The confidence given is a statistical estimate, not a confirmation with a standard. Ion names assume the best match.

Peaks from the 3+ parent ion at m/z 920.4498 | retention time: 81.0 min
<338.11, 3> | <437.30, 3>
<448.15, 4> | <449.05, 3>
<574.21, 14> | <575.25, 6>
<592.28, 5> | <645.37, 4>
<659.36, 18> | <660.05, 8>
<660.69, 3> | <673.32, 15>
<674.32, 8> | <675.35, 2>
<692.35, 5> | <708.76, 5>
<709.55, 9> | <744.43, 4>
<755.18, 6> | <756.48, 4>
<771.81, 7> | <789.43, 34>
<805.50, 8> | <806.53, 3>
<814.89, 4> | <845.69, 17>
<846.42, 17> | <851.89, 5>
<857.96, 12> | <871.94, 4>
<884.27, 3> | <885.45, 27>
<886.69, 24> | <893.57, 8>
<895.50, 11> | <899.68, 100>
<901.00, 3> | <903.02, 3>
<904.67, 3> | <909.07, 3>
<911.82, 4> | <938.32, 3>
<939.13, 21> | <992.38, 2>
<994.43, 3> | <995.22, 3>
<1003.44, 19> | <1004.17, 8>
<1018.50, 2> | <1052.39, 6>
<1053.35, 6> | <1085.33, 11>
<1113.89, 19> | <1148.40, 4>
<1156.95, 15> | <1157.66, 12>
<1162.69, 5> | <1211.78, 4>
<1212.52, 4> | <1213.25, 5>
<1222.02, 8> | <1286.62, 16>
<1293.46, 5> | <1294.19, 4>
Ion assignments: 338.11 [y2], 437.30 [y3], 448.15 [b3], 574.21 [y4], 575.25 [y4 M+1], 659.36 [y8^2+], 673.32 [y5], 674.32 [y5 M+1], 755.18 [b6], 789.43 [y10^2+], 845.69 [y11^2+], 884.27 [b7], 885.45 [y7], 895.50 [y12^2+], 1003.44 [y14^2+], 1052.39 [b9-H2O], 1156.95 [y17^2+], 1211.78 [b18^2+]
Top hit: [+42.0106]-M[+15.9949]EESGYESVLC[+57.0215]VK[+304.2071]PDVHVYR [0.99]
Modifications: acetylation on the N-terminus, oxidation on M1, carbamidomethylation on C11 and a TMTpro tag on K13 | Monoisotopic mass: 2758.3267 Da | Precursor error: +0.3 ppm | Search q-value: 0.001 | Source protein: Adaptin ear-binding coat-associated protein 2 (NECAP2, Q9NVZ3) | Position in protein: 1-20 | Observed mass: 2758.328 Da

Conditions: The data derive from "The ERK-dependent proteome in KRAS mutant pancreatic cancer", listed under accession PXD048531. Source species: Homo sapiens. Protein cleavage by trypsin. Mass spectrometer Orbitrap Fusion Lumos, fragmentation CID. Fragment masses are of low resolution, good to about 0.5 m/z.